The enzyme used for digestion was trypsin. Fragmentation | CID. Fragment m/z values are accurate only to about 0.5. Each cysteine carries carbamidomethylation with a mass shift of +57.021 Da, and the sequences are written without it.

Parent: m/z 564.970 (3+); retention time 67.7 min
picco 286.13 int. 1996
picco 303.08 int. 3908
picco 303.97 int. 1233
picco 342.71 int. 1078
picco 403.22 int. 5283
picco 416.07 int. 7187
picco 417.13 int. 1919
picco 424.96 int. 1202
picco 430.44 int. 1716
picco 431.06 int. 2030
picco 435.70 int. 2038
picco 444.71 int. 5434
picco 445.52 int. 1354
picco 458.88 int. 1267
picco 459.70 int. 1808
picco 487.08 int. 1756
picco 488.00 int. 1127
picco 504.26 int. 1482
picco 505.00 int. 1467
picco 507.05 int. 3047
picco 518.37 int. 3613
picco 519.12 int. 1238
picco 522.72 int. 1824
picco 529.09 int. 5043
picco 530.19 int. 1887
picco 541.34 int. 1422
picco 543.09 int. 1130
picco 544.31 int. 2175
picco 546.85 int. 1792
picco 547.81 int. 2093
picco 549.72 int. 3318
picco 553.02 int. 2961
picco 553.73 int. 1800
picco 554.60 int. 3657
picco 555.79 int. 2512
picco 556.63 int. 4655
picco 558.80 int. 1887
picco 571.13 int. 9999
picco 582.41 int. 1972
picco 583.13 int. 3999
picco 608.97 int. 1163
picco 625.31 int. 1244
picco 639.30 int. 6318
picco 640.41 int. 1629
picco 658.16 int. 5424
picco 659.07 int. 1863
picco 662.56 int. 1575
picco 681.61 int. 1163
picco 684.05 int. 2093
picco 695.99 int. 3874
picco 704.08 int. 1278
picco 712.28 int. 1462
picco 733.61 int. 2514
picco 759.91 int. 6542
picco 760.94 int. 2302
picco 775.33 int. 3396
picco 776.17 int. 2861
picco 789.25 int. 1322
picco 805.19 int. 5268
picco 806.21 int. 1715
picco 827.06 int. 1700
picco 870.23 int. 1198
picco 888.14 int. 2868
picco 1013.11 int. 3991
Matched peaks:
m/z 303.08: y2
m/z 403.22: y6++
m/z 416.07: y3
m/z 417.13: y3 13C
m/z 435.70: b8-H2O++
m/z 444.71: b8++
m/z 459.70: y7++
m/z 518.37: b9++
m/z 529.09: y4
m/z 530.19: y4 13C
m/z 541.34: y8++
m/z 583.13: b10++
m/z 639.30: b11++
m/z 658.16: y5
m/z 659.07: y5 13C
m/z 695.99: b12++
m/z 759.91: b13++
m/z 775.33: b7
m/z 805.19: y6
m/z 806.21: y6 13C
m/z 888.14: b8
Peptide call: VKDPDGYLFEILQR (99%)
Chemical formula: C78H121N19O23; Share of listed intensity explained: 47%; Bond coverage: 8 of 13; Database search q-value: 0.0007; Measured neutral mass: 1691.888 Da; Cleavage: one end was not made by the enzyme; Stretches of unproven order: V1-G6